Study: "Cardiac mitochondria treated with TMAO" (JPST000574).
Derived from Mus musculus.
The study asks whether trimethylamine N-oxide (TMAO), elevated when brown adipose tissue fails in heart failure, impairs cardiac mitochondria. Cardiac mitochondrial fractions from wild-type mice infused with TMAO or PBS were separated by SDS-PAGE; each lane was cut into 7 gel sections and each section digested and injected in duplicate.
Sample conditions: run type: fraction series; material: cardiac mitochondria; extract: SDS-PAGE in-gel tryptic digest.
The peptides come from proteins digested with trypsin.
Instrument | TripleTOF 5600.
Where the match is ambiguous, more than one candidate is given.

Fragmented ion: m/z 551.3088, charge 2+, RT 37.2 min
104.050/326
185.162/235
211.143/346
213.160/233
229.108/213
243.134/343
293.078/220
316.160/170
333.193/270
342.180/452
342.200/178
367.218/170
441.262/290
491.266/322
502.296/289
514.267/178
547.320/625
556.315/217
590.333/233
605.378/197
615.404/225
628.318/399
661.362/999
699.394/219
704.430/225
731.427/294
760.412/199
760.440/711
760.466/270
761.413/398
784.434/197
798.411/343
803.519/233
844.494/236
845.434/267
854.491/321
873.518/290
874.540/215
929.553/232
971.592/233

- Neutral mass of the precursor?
  It comes to 1100.603 Da, via (m/z − 1.00728) × 2.

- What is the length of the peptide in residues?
  It has 10 residues.

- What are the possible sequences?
  MPIVGLGTWK
Estimated probability: 0.98

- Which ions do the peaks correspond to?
  y2 333.193, y4 491.266, y6 661.362, y7 760.440, y8 873.518, b3 342.180, y2-17 316.160, Imm-M 104.050